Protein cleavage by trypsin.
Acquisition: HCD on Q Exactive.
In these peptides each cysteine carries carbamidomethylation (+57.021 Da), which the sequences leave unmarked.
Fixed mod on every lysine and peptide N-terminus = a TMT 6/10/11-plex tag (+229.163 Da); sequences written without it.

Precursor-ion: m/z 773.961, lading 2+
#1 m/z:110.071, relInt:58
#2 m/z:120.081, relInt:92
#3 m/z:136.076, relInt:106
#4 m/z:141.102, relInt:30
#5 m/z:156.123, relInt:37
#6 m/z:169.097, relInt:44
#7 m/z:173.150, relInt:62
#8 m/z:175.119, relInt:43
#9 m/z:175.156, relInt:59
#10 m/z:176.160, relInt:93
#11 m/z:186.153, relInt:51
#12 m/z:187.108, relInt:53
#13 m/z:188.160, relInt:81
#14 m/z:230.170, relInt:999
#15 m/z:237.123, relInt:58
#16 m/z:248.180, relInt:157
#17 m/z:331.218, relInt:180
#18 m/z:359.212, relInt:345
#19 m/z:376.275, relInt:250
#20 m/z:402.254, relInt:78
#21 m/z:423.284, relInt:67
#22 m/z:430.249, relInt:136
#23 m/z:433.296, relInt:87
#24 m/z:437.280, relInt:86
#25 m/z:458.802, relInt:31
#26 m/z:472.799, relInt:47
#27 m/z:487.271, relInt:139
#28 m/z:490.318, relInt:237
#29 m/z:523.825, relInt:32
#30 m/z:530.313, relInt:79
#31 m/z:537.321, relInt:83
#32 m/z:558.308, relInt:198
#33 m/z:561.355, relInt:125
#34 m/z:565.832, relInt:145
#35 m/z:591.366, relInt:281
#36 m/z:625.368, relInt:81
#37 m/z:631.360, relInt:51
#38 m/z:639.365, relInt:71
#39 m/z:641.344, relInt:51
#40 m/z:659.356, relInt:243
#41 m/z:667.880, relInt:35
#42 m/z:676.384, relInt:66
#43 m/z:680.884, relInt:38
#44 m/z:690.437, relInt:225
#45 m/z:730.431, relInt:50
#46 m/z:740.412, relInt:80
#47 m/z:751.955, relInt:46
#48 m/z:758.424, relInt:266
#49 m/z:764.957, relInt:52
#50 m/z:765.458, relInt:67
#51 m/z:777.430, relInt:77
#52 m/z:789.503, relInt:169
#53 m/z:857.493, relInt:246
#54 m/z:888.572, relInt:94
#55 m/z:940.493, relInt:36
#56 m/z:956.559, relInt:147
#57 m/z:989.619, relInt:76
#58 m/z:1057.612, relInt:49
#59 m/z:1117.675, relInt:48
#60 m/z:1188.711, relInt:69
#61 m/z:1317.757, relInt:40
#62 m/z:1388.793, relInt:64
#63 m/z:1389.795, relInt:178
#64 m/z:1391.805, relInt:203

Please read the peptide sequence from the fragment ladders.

Precursor m/z 773.961 at 2+ works out to 1545.907 Da neutral mass.

We read the y series from the C-terminus, starting from water plus a proton (19.018):
y1 376.275: +357.257 = K(+229.16)
y2 433.296: +57.021 = G
y3 490.318: +57.022 = G
y4 591.366: +101.048 = T
y5 690.437: +99.071 = V
y6 789.503: +99.066 = V
y7 888.572: +99.069 = V
y8 989.619: +101.047 = T
y ion 1117.675: +128.056 = possibly Q, or A + G
y ion 1188.711: +71.036 = A
The gap from the last y ion to the whole peptide (MH+) is 358.20, which corresponds to E with the terminal +229.16

Reading from the N-terminal end, the b series starts at a proton (1.007):
b1 359.212: +358.205 = E with the terminal +229.16
b2 430.249: +71.037 = A
b3 487.271: +57.022 = G
b4 558.308: +71.037 = A
b5 659.356: +101.048 = T
b6 758.424: +99.068 = V
b7 857.493: +99.069 = V
b8 956.559: +99.066 = V
b9 1057.612: +101.053 = T
Last b -> MH+ - H2O (whole peptide): 471.29 = possibly K(+229.16) + N

The sequence assigned to this spectrum is EAGATVVVTGGK, and its computed mass is 1545.913 Da.

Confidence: confident, 99%
Assigned peaks:
376.275 y1
433.296 y2
490.318 y3
591.366 y4
690.437 y5
789.503 y6
888.572 y7
989.619 y8
1117.675 y10
1188.711 y11
359.212 b1
430.249 b2
487.271 b3
558.308 b4
659.356 b5
758.424 b6
857.493 b7
956.559 b8
1057.612 b9
641.344 b5-H2O
740.412 b6-H2O
331.218 a1
402.254 a2
530.313 a4
631.360 a5
730.431 a6
764.957 prec-H2O^2
230.170 whole tag
765.458 prec-H2O^2 M+1
Another precursor seems to contribute: KTGQAEGFTYTDANK (3+), giving y3 561.355, y4 676.384, y5 777.430, y6 940.493